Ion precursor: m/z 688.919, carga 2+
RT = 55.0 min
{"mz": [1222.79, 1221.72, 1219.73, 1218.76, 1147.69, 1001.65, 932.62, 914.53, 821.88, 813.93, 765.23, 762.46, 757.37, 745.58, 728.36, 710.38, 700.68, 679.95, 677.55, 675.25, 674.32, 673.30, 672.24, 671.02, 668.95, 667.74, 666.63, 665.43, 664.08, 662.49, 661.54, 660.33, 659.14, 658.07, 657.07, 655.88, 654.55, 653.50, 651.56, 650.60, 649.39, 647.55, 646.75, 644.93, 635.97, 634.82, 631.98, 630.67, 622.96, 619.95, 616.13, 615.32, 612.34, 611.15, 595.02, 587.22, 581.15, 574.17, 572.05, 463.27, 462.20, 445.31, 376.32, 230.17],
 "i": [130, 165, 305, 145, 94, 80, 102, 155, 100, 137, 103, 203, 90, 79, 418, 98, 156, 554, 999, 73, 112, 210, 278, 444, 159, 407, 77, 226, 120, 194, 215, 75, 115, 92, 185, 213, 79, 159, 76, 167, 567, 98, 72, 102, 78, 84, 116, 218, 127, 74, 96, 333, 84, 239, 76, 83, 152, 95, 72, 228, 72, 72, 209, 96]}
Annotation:
376.32: y1 +K(+229.16)
463.27: y2 +S
649.39: y3 +W
762.46: y4 +I
932.62: y5 +K(+42.01)
615.32: b4
728.36: b5 +I
914.53: b6 +W
1001.65: b7 +S
710.38: b5-H2O
679.95: p-H2O++
616.13: b4 isotope
Best match: (+229.16)-GSAK(+42.01)IWSK(+229.16) (0.99)
Observed mass: 1375.823 Da
Residues the ladder does not order: G1-A3

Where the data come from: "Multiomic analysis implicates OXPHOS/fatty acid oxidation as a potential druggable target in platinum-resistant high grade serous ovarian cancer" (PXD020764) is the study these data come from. The sample is from Homo sapiens. Cell lysates digested, acetyl-lysine peptides enriched with an antibody, TMT-10plex labelled with a pooled bridge channel, analysed by LC-MS/MS on an Orbitrap Fusion. Sample details: material: cells; health: high grade serous ovarian cancer; extract: acetyl-lysine peptide enrichment (acetylome); multiplexed conditions: cell line pairs (platinum-sensitive and resistant), carboplatin 8 h, 24 h or vehicle, plus bridge channel. Digestion protease: trypsin. The instrument was Orbitrap Fusion, and the fragmentation method was CID. MS2 resolution: low (0.5 m/z tolerance).